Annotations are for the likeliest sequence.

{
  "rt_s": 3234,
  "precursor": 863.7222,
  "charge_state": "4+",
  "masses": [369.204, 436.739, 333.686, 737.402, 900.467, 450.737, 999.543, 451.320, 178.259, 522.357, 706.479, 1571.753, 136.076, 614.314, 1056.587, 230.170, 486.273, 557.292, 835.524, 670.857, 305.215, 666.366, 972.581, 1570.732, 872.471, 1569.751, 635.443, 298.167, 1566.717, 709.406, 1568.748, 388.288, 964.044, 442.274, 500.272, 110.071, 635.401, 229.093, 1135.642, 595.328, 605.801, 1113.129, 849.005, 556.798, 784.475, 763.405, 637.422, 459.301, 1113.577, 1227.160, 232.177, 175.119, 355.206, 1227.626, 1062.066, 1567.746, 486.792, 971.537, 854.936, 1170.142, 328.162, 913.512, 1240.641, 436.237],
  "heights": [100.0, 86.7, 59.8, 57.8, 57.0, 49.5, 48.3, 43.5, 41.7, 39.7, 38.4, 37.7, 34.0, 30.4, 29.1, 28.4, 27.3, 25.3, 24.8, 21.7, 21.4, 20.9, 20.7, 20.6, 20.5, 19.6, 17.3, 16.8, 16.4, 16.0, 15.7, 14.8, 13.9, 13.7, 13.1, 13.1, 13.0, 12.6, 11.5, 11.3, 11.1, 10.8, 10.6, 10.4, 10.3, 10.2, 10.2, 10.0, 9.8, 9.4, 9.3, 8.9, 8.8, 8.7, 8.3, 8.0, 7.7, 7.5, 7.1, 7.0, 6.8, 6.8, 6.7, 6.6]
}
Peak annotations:
m/z 110.071: imm(H)
m/z 136.076: imm(Y)
m/z 229.093: int NN
m/z 298.167: b2++
m/z 305.215: cleaved tag
m/z 328.162: int VNN
m/z 333.686: b3++
m/z 369.204: b4++
m/z 442.274: b1
m/z 450.737: b5++
m/z 451.320: y1
m/z 486.792: y6++
m/z 500.272: b6++
m/z 522.357: y2
m/z 557.292: b7++
m/z 595.328: b2
m/z 605.801: b8-NH3++
m/z 614.314: b8++
m/z 635.443: y3
m/z 666.366: b3
m/z 670.857: b9++
m/z 706.479: y4
m/z 709.406: a4
m/z 737.402: b4
m/z 784.475: y8++
m/z 835.524: y5
m/z 849.005: y9++
m/z 872.471: a5
m/z 900.467: b5
m/z 913.512: y10++
m/z 964.044: y11++
m/z 971.537: a6
m/z 972.581: y6
m/z 999.543: b6
m/z 1056.587: y13++
m/z 1113.129: y14++
m/z 1113.577: b7
m/z 1135.642: y7
m/z 1170.142: y15++
m/z 1227.160: y16++
m/z 1227.626: b8
m/z 1240.641: b16++
Peptide call: [TMTpro]-HH[Oxidation]AAYVNNLNATEEK[TMTpro]YHEALAK[TMTpro] 85% or other 15%
Modifications: a TMTpro tag on the N-terminus, oxidation on H2, a TMTpro tag on K15 and a TMTpro tag on K22
Elemental formula: C135[13C]21H242N36[15N]6O45
Calculated mass: 3450.8466 Da
Matched intensity: 70%
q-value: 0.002
Observed mass: 3450.860 Da
Order not fixed by the main ion series: N10-A11

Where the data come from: The origin of the sample is Mus musculus. Sample conditions: material: heart. The protein sample was treated with trypsin for digestion. Setup: Orbitrap Fusion Lumos, HCD.